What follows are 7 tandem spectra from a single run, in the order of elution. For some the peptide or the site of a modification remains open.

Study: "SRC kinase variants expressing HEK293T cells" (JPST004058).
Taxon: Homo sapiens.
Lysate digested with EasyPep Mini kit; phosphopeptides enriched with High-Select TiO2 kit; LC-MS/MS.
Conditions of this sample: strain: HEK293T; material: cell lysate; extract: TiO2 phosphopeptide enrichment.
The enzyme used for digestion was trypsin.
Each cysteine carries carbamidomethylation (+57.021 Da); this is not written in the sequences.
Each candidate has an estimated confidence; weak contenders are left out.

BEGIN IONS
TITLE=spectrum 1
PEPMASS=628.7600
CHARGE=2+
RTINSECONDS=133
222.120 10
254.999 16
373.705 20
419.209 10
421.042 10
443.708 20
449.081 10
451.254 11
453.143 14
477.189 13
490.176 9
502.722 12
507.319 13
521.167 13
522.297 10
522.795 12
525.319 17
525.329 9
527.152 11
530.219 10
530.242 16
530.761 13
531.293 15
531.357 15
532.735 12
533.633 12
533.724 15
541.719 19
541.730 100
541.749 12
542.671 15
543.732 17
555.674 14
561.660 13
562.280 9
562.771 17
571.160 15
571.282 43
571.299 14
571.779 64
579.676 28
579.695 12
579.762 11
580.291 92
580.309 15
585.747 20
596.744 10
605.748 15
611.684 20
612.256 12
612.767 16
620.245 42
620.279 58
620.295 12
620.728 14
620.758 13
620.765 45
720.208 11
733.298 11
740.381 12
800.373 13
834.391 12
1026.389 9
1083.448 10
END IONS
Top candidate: SSPSGNTQSS[+79.9663]PK
ID confidence: 0.40
Also possible: SSPSGNTQS[+79.9663]SPK (prob. 0.15)
Localization is not certain.
Interpreted peaks for the leading candidate:
541.73: y10(2+)
620.25: p-NH3(2+)
532.74: y10-H2O(2+)
579.76: p-H3PO4(2+)
530.22: b6

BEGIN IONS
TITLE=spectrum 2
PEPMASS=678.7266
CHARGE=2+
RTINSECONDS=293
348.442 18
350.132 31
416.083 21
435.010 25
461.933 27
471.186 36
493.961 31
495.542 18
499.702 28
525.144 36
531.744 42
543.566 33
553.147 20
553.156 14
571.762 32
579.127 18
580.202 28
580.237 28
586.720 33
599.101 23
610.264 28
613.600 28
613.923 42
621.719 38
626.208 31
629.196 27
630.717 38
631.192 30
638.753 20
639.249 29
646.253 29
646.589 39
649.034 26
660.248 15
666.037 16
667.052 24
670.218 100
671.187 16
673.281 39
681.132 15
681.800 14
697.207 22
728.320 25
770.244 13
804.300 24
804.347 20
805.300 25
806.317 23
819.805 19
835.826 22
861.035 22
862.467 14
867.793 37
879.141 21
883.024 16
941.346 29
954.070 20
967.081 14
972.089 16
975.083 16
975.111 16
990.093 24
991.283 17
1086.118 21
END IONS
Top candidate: DY[+79.9663]GHGSY[+79.9663]GGQR
ID confidence: 0.90
Elemental formula: C50H71N17O24P2
Precursor mass error: +3.9 ppm
Cleavages seen: 4 of 10
Residues whose order the peaks leave open: D1-Y2, G5-S6, Y7-R11
Interpreted peaks:
670.22: p-NH3(2+)
471.19: y8(2+)
941.35: y8
499.70: y9(2+)
804.30: y7
697.21: b6
416.08: b3
553.15: b4
660.25: y5

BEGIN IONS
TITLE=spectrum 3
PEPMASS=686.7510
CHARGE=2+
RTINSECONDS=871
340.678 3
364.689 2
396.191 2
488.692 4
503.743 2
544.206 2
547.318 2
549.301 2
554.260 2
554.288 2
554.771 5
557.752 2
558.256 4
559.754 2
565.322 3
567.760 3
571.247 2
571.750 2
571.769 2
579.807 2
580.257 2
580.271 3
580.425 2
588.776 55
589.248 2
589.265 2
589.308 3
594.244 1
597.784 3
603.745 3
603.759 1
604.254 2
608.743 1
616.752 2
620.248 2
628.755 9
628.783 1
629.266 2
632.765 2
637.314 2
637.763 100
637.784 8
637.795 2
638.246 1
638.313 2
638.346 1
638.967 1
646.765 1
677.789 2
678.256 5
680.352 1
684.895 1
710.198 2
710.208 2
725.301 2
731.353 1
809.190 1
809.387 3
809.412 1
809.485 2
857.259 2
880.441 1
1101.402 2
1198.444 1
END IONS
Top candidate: S[+79.9663]TQS[+79.9663]EDFSRR
ID confidence: 0.75
Also possible: ST[+79.9663]QS[+79.9663]EDFSRR (prob. 0.20)
Localization is not certain.
Interpreted peaks for the leading candidate:
637.76: p-H3PO4(2+)
488.69: y7(2+)
809.39: y6
340.68: y5(2+)
565.32: y4
544.21: y8-NH3(2+)
396.19: y6-H2O(2+)
554.26: y9-H3PO4(2+)
857.26: b7-H3PO4
503.74: y8-H3PO4(2+)
547.32: y4-H2O
710.20: b6-H3PO4
594.24: y9-H2O(2+)
680.35: y5

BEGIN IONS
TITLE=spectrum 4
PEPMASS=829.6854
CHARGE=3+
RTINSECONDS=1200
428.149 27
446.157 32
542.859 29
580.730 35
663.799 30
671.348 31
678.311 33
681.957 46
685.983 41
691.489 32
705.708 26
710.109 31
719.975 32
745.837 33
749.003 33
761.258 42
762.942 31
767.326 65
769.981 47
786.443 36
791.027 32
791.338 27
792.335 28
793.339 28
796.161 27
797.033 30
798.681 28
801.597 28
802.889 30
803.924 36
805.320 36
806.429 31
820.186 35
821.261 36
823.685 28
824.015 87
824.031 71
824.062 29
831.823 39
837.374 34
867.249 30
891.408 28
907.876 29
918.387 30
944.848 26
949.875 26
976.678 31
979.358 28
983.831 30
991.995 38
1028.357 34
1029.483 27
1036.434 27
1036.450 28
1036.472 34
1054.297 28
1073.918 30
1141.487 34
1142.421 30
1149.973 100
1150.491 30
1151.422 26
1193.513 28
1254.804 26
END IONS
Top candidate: TSETDDGVVGKSS[+79.9663]DGEDEQQVPK
ID confidence: 0.50
Also possible: TSETDDGVVGKS[+79.9663]SDGEDEQQVPK (prob. 0.40)
Localization is not certain.
Interpreted peaks for the leading candidate:
1149.97: y21(2+)
824.02: p-NH3(3+)
805.32: b8
1036.47: y20-H3PO4(2+)
1141.49: y21-NH3(2+)
797.03: p-H3PO4(3+)
1193.51: y22(2+)
891.41: y16(2+)
823.69: p-H2O(3+)
792.34: y14(2+)
1029.48: y9
944.85: b18(2+)

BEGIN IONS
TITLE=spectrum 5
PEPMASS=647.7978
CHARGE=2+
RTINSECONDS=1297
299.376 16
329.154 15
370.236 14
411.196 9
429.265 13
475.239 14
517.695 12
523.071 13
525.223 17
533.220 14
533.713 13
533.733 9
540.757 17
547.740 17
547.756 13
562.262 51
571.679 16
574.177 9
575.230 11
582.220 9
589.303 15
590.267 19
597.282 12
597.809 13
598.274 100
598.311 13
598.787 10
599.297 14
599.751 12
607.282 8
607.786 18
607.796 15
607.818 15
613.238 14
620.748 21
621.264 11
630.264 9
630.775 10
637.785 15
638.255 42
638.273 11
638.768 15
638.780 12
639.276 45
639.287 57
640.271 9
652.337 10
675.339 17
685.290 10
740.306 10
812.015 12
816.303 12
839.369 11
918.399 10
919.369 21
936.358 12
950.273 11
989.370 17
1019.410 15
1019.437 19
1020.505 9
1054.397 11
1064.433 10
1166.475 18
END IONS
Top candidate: KFTY[+79.9663]LGSQDR
ID confidence: 0.85
Elemental formula: C54H84N15O20P
Precursor mass error: +4.3 ppm
Cleavages seen: 4 of 9
Residues whose order the peaks leave open: T3-Y4, G6-R10
Interpreted peaks:
639.29: p-NH3(2+)
562.26: y5
1166.48: y9
675.34: y6
1019.41: y8
638.78: p-H2O(2+)
575.23: y9-NH3(2+)

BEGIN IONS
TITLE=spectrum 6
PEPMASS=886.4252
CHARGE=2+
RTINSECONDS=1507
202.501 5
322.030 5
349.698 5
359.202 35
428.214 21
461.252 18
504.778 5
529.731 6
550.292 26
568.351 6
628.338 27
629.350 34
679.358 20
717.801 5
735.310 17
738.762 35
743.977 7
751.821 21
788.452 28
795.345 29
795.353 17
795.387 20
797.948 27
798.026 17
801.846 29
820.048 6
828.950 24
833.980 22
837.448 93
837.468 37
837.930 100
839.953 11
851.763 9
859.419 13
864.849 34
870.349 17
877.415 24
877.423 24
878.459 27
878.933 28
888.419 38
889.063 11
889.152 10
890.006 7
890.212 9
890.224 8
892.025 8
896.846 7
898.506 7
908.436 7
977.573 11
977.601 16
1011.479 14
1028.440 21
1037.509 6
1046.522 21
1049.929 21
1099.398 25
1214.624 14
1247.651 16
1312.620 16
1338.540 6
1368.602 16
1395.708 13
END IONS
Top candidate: KTES[+79.9663]PIKLS[+79.9663]PATPSR
ID confidence: 0.60
Also possible: KT[+79.9663]ESPIKLS[+79.9663]PATPSR (prob. 0.30)
Localization is not certain.
Interpreted peaks for the leading candidate:
837.45: p-H3PO4(2+)
359.20: y3
795.35: y7
628.34: y6
877.42: p-H2O(2+)
428.21: b4-H3PO4
1046.52: b9-H3PO4
1312.62: b11
1214.62: b11-H3PO4
908.44: y8

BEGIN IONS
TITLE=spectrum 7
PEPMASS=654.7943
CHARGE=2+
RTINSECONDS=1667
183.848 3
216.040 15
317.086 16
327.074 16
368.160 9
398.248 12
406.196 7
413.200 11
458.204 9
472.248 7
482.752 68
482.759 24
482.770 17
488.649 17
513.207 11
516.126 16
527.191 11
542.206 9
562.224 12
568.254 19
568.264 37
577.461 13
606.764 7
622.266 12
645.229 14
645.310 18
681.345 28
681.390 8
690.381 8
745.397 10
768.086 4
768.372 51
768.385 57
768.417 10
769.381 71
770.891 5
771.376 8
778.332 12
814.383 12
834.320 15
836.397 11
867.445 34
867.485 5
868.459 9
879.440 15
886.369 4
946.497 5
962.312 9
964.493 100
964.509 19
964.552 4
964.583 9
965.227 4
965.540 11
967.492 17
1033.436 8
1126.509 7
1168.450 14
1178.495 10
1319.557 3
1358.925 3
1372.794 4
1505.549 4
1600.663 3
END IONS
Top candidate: YT[+79.9663]PVSIYEEK
ID confidence: 0.60
Also possible: Y[+79.9663]TPVSIYEEK (prob. 0.40)
Localization is not certain.
Interpreted peaks for the leading candidate:
964.49: y8
482.75: y8(2+)
768.37: y6
568.26: y4
867.45: y7
681.35: y5
317.09: a2
327.07: b2-H2O
1033.44: b8
406.20: internal-IYE
946.50: y8-H2O
886.37: b7-H2O